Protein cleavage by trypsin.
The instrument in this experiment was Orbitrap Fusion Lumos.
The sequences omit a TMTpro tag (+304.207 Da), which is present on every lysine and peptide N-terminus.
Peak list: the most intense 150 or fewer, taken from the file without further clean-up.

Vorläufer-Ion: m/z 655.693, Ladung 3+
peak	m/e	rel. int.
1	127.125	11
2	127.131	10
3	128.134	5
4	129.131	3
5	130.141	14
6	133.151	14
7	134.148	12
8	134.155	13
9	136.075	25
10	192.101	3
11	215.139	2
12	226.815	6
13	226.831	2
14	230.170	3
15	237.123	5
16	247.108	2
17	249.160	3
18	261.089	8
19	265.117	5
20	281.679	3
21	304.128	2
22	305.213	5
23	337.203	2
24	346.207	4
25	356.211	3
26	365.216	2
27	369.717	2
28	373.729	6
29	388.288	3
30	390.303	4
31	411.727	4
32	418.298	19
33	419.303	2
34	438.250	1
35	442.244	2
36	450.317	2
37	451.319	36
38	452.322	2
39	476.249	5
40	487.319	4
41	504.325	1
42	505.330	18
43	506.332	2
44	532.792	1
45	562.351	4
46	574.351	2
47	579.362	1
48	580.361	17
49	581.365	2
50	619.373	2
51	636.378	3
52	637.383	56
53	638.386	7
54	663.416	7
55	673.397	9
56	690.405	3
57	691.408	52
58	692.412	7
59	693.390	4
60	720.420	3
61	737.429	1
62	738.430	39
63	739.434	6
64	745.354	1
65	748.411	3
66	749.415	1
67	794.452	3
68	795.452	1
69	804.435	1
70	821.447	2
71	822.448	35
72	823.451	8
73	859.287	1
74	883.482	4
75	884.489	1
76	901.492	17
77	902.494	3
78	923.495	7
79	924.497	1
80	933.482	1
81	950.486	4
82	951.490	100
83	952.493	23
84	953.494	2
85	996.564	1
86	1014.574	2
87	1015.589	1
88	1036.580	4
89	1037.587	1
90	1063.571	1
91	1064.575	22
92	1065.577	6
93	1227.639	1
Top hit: ISWMEIYTGEK
How sure: firm
Modifications: only the fixed ones
Chemical formula: C78[13C]14H143N15[15N]4O25S
Calculated monoisotopic mass: 1964.0574 Da
Backbone bonds with an ion: 10 of 10
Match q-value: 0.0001
Order taken from the database: none
Peak identities: 127.125 reporter ion, 127.131 reporter ion, 128.134 reporter ion, 129.131 reporter ion, 130.141 reporter ion, 133.151 reporter ion, 134.148 reporter ion, 134.155 reporter ion, 136.075 Imm-Y, 237.123 int. YT-CO, 247.108 int. YT-H2O, 261.089 int. ME, 265.117 int. YT, 281.679 y2-H2O^2, 305.213 tag ion, 369.717 y4^2, 390.303 a1, 418.298 b1, 419.303 b1 13C, 442.244 y5-H2O^2, 451.319 y1, 452.322 y1 13C, 487.319 b2-H2O, 505.330 b2, 506.332 b2 13C, 562.351 y2-H2O, 580.361 y2, 581.365 y2 13C, 619.373 y3-H2O, 637.383 y3, 638.386 y3 13C, 663.416 a3, 673.397 b3-H2O, 691.408 b3, 692.412 b3 13C, 720.420 y4-H2O, 738.430 y4, 739.434 y4 13C, 794.452 a4, 795.452 a4 13C, 804.435 b4-H2O, 822.448 b4, 823.451 b4 13C, 883.482 y5-H2O, 884.489 y5-H2O 13C, 901.492 y5, 902.494 y5 13C, 923.495 a5, 924.497 a5 13C, 933.482 b5-H2O, 951.490 b5, 952.493 b5 13C, 953.494 b5 13C2, 996.564 y6-H2O, 1014.574 y6, 1036.580 a6, 1037.587 a6 13C, 1064.575 b6, 1065.577 b6 13C, 1227.639 b7